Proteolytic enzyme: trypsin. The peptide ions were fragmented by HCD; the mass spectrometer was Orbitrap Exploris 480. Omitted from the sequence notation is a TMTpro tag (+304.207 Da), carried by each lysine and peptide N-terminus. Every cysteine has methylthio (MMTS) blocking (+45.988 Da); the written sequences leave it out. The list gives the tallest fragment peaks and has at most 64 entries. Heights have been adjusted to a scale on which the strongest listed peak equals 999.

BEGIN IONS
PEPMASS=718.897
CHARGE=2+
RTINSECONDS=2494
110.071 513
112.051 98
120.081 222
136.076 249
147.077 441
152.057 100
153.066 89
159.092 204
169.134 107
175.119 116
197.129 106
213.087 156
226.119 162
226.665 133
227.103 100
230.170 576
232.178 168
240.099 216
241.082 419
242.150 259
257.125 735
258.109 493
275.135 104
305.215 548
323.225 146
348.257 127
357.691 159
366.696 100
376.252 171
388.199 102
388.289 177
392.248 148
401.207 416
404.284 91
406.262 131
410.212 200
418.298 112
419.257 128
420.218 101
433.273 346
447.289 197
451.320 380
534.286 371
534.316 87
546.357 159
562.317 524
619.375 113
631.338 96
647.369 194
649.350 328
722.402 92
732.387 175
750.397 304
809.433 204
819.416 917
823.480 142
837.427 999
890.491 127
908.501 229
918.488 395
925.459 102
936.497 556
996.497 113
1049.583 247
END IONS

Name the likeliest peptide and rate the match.
QESTSVLLQQ
Reliability: confident

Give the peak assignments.
147.077 is y1, 257.125 is y2-H2O, 258.109 is y2-NH3, 275.135 is y2, 305.215 is whole tag, 433.273 is b1, 534.316 is a2, 562.317 is b2, 631.338 is b3-H2O, 649.350 is b3, 722.402 is a4, 732.387 is b4-H2O, 750.397 is b4, 809.433 is a5, 819.416 is b5-H2O, 837.427 is b5, 908.501 is a6, 918.488 is b6-H2O, 936.497 is b6, 1049.583 is b7